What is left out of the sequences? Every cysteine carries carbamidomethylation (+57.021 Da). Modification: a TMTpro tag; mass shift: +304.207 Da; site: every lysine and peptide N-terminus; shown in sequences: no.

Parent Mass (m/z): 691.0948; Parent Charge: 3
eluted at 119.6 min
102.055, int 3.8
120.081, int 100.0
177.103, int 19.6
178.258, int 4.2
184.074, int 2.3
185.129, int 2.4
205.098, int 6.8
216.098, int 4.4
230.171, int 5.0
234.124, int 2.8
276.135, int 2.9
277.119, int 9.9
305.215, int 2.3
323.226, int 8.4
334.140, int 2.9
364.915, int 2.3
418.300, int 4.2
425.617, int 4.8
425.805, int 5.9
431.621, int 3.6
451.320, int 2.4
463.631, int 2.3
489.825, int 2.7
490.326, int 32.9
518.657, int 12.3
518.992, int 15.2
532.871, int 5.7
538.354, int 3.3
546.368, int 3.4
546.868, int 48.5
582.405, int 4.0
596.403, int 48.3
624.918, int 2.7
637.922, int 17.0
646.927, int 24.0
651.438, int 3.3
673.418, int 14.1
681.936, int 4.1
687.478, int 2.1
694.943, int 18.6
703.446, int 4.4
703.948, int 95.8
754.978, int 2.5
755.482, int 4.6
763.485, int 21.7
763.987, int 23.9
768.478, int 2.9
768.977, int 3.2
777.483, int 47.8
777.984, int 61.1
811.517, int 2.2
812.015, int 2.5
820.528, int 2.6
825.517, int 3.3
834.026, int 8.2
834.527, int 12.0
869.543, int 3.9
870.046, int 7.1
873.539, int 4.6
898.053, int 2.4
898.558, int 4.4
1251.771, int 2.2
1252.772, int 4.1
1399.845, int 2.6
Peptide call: GLLVGEFLSTVLSK
Match confidence: uncertain
Competing matches: LKELNEREK - outside chance
Peaks accounted for (first sequence): 102.06 E immonium, 120.08 F immonium, 305.22 intact tag, 451.32 y1+, 538.35 y2+, 651.44 y3+, 687.48 b4+, 834.53 y5-NH3+, 873.54 b6+

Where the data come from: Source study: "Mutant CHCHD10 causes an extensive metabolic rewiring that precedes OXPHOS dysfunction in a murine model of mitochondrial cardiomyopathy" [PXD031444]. The specimen is from Mus musculus. Sample details: material: heart. Proteins were cut into peptides with trypsin. Instrument and fragmentation method: Orbitrap Fusion Lumos, HCD.